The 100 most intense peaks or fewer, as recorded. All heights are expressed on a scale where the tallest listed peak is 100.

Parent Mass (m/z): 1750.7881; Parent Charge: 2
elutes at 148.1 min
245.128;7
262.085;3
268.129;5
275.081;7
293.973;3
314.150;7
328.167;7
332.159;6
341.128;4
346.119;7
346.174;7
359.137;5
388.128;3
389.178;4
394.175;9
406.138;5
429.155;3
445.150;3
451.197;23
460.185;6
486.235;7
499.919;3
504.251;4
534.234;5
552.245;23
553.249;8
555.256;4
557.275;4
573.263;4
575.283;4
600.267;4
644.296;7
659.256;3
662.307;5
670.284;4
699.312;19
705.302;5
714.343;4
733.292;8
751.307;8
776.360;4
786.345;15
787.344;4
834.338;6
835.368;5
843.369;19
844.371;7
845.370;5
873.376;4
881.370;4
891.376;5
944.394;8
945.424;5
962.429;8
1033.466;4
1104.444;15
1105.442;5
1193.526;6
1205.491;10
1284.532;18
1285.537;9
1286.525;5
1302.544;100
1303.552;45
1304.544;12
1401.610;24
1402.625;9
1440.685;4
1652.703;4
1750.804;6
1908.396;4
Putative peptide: SPFTGTANC(+57.02)AITFSC(+57.02)GGTGLVVPTC(+57.02)TGSFTGC(+57.02)SK
Assignment confidence: 90%
Alternative assignments: nothing close
Mods: carbamidomethylation on C9, carbamidomethylation on C15, carbamidomethylation on C25 and carbamidomethylation on C32
Mass error: +2.9 ppm
Intensity explained: 74%
Bonds covered: 13 of 33
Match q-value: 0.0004
From protein: Uncharacterized protein (CHLRE_09g392867v5, A0A2K3DCH9)
Protein positions: 2110-2143
Neutral mass: 3499.562 Da
Marked peaks:
int(PF) 245.128
int(TC(+57.02)) 262.085
int(NC(+57.02)) 275.081
b3-18 314.150
int(PFT-18) 328.167
b3 332.159
int(PTC(+57.02)-18) 341.128
int(ANC(+57.02)) 346.119
int(PFT) 346.174
int(PTC(+57.02)) 359.137
y3 394.175
int(C(+57.02)TGS) 406.138
y4 451.197
int(PTC(+57.02)T) 460.185
y5-18 534.234
y5 552.245
y5 13C 553.249
b6-18 573.263
int(PFTGTA) 575.283
b7 662.307
y6 699.312
b8 776.360
y7 786.345
y7 13C 787.344
y8 843.369
y8 13C 844.371
y8 13C2 845.370
y10 1104.444
y10 13C 1105.442
y11 1205.491
y12-18 1284.532
y12-18 13C 1285.537
y12 1302.544
y12 13C 1303.552
y12 13C2 1304.544
y13 1401.610
y13 13C 1402.625

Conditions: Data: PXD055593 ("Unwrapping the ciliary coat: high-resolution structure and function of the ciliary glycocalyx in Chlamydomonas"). Sample organism: Chlamydomonas reinhardtii. Experimental condition: strain: M32; genotype: wild type; material: isolated cilia. Digestion was done with trypsin. Instrument = Q Exactive HF; fragmentation = HCD.